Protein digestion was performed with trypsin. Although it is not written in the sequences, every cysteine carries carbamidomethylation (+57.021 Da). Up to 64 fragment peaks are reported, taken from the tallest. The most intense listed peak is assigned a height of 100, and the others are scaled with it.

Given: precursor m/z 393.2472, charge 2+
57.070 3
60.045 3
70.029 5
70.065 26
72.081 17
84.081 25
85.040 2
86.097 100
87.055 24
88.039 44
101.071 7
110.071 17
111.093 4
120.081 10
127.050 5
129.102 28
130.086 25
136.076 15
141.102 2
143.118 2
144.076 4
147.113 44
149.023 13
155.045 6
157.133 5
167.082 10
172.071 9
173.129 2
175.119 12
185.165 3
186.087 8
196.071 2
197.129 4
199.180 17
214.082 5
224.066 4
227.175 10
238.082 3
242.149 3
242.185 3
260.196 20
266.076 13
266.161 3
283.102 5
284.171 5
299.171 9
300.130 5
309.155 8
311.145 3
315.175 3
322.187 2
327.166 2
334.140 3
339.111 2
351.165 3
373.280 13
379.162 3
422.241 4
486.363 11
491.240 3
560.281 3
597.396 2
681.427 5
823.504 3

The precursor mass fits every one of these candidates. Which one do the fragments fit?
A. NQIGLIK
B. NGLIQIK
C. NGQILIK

Best fit: C
Series b and y, matched ions: 3 for A, 3 for B and 6 for C.

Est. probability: 98%
Interpreted peaks:
147.113	y1
260.196	y2
373.280	y3
486.363	y4
172.071	b2
300.130	b3
129.102	y1-18
130.086	y1-17
242.185	y2-18
597.396	y5-17
155.045	b2-17
283.102	b3-17
87.055	a1
144.076	a2
186.087	int GQ
199.180	int IL-28
227.175	int IL
242.149	int QI
299.171	int GQI
84.081	imm K-17
86.097	imm L/I
101.071	imm Q